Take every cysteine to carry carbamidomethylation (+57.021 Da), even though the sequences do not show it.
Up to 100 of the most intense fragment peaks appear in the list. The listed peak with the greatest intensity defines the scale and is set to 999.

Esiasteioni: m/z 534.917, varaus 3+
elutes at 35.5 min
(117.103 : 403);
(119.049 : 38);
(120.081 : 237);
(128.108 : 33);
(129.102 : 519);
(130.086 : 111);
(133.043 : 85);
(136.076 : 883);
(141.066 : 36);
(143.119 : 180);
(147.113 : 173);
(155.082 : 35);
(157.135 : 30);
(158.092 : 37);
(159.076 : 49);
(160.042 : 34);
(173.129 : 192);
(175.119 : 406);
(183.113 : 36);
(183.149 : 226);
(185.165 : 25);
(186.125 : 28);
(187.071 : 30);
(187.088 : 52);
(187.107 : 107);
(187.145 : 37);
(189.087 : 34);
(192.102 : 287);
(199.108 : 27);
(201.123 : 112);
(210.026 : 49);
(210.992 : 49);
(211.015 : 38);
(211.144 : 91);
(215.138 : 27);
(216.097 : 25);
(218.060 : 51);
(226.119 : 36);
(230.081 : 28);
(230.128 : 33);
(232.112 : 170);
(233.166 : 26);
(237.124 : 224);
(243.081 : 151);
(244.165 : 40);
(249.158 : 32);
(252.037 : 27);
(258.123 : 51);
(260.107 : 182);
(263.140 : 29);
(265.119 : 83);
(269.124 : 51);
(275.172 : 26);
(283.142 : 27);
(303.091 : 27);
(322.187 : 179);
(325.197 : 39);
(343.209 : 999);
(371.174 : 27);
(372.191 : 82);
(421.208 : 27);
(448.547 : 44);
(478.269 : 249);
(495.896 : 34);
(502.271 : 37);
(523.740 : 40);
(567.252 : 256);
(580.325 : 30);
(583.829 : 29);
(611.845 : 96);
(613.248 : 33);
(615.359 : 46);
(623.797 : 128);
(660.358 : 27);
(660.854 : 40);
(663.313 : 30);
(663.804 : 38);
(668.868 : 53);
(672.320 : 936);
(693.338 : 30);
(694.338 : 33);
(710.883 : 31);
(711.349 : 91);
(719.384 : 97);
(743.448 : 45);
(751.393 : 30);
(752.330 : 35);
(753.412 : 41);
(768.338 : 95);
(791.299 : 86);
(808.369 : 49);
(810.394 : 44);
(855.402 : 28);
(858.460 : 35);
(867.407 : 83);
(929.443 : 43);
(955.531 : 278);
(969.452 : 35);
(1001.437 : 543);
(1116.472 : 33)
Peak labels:
175.119,y1 +R
343.209,y3 +PA
372.191,y6++ +RED
523.740,y9++ +MGD
567.252,y10++ +S
623.797,y11++ +L
672.320,y12++ +P
752.330,y13++ +C
260.107,b2 +VC
158.092,y1-NH3
325.197,y3-H2O
1116.472,y10-NH3
663.313,y12-H2O++
663.804,y12-NH3++
232.112,a2
371.174,int(CPL)
133.043,imm. C(cam)
Peptide matches:
  VCPLSMGDREDPAR, 99%
Formula: C64H107N21O23S2; Calculated monoisotopic mass: 1601.7290 Da; Cleavages seen: 8 of 13; Neutral mass: 1601.729 Da

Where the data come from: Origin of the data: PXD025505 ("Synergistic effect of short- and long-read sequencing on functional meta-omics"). Conditions of this sample: organism: human gut metagenome; material: feces; clinical group: healthy; extract: protein fraction from sequential DNA/RNA/protein extraction, in-gel tryptic digest. Protein digestion was performed with trypsin. The mass spectrometer used for acquisition was Q Exactive HF.